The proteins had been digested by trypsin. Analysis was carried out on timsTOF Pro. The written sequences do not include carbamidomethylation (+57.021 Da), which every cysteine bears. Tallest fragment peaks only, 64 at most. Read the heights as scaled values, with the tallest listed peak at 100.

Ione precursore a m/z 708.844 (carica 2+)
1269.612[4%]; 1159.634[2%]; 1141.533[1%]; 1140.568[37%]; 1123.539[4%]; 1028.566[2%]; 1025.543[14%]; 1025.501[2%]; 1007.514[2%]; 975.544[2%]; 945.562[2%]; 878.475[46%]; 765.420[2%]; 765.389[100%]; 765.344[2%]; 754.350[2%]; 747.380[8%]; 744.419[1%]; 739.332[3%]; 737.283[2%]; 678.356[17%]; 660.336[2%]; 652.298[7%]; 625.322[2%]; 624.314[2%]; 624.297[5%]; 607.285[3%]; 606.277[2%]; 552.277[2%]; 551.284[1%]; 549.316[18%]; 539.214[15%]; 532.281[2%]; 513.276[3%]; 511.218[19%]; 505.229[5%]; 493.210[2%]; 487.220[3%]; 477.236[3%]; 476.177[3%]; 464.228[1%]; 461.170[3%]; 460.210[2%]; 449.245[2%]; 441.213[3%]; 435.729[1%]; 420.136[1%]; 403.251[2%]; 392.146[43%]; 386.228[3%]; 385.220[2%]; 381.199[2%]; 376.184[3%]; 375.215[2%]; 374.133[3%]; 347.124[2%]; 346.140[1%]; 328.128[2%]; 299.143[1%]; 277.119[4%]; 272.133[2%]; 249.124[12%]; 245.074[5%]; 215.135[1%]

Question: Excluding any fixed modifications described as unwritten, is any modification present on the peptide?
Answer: Nope.

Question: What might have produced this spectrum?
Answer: FEDFISEFLNR
Confidence: 99%
Could also be: nothing close

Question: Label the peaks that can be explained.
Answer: 549.316: y4, 678.356: y5, 765.389: y6, 878.475: y7, 1025.543: y8, 513.276: y8++, 1140.568: y9, 1269.612: y10, 277.119: b2, 392.146: b3, 539.214: b4, 652.298: b5, 739.332: b6, 272.133: y2-NH3, 385.220: y3-NH3, 747.380: y6-H2O, 1123.539: y9-NH3, 374.133: b3-H2O, 249.124: a2, 511.218: a4, 477.236: internal FISE, 505.229: internal EDFI

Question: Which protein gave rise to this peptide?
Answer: Proteasome activator complex subunit 4 (EDS130_LOCUS6223, A0A813UFQ1, Adineta ricciae), residues 547 to 557; number of other genes with the same peptide: 16.

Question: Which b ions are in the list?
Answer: b2, b3, b4, b5 and b6.

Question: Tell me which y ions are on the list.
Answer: y4, y5, y6, y7, y8, y9 and y10.